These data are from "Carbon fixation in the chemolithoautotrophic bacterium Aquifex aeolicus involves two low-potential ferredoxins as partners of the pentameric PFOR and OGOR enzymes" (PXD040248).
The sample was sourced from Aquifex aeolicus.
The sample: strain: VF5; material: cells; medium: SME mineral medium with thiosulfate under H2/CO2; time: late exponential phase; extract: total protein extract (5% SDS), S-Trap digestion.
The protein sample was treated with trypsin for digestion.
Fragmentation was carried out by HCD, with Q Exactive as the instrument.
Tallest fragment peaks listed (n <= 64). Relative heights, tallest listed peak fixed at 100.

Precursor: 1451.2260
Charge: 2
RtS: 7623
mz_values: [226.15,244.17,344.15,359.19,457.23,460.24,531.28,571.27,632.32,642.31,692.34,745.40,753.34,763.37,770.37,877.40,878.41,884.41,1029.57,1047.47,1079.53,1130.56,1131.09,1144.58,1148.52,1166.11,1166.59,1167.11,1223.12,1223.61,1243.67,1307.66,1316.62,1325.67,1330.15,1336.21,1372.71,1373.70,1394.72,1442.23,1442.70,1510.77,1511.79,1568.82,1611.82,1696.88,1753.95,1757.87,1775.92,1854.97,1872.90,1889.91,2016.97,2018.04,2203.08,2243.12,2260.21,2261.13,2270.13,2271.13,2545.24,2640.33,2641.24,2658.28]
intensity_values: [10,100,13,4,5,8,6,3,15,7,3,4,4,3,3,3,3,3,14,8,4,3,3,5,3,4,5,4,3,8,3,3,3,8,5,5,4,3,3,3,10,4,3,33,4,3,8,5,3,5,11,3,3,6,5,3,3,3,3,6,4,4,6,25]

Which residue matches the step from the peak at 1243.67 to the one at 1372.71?
The gap equals 129.04 and corresponds to glutamate (E), which has a residue mass of 129.04.

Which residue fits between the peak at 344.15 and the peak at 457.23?
A residue mass of 113.08, that of leucine or isoleucine (L/I), matches the observed gap of 113.08.

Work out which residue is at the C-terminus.
Lysine (K)

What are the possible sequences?
DDLINAGANYTGKPVEVDGNLITATDPK [0.99]

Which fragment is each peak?
226.15 -> y2-H2O | 244.17 -> y2 | 344.15 -> b3 | 359.19 -> y3 | 457.23 -> b4 | 460.24 -> y4 | 531.28 -> y5 | 571.27 -> b5 | 632.32 -> y6 | 642.31 -> b6 | 745.40 -> y7 | 753.34 -> b8-NH3 | 770.37 -> b8 | 884.41 -> b9 | 1029.57 -> y10 | 1047.47 -> b10 | 1130.56 -> y22++ | 1144.58 -> y11 | 1148.52 -> b11 | 1166.11 -> y23++ | 1223.12 -> y24++ | 1223.61 -> y24++ isotope | 1243.67 -> y12 | 1316.62 -> b13-NH3 | 1336.21 -> y26++ | 1372.71 -> y13 | 1442.23 -> prec-H2O++ | 1442.70 -> prec-NH3++ | 1568.82 -> y15 | 1753.95 -> y17 | 1757.87 -> b17 | 1854.97 -> y18 | 1872.90 -> b18 | 2018.04 -> y19 | 2243.12 -> y22-NH3 | 2270.13 -> b22 | 2271.13 -> b22 isotope | 2641.24 -> b26-NH3 | 2658.28 -> b26

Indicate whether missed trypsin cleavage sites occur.
There are none.

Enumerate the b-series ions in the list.
b3, b4, b5, b6, b8, b9, b10, b11, b17, b18, b22 and b26.